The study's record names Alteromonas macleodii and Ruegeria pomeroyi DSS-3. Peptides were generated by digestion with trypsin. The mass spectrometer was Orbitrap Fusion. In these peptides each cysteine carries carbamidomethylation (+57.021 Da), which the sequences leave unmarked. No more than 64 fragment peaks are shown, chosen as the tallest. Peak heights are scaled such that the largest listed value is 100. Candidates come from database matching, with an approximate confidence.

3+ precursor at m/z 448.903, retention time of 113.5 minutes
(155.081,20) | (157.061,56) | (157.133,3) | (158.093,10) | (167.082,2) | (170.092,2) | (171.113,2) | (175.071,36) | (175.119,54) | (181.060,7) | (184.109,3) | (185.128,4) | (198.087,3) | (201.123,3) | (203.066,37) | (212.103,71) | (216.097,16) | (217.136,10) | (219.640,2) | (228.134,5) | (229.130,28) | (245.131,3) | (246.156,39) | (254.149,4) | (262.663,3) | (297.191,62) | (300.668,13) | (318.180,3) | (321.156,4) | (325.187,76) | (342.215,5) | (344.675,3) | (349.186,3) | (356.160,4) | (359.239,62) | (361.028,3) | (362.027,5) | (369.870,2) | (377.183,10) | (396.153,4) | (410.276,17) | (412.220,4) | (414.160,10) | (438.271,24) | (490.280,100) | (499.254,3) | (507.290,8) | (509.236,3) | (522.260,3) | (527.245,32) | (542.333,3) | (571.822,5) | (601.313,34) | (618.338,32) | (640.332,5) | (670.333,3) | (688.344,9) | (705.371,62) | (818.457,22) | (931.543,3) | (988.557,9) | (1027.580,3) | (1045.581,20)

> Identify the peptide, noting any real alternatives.
SDPGGLLSQMLAR (prob. 99%)

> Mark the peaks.
internal PG	155.081
internal LA-CO	157.133
y1-NH3	158.093
internal GL	171.113
a2	175.071
y1	175.119
internal LA	185.128
internal SQ-H2O	198.087
internal LS	201.123
b2	203.066
internal PGG	212.103
internal SQ	216.097
internal ML-CO	217.136
internal GGL	228.134
y2-NH3	229.130
internal ML	245.131
y2	246.156
internal PGGL	325.187
y3-NH3	342.215
y6-NH3²⁺	344.675
y3	359.239
b5-H2O	396.153
b5	414.160
internal PGGLL	438.271
y4	490.280
a6	499.254
b6-H2O	509.236
b6	527.245
y11²⁺	571.822
y5-NH3	601.313
y5	618.338
b7	640.332
y6-NH3	688.344
y6	705.371
y7	818.457
y8	931.543
y9	988.557
y10-H2O	1027.580
y10	1045.581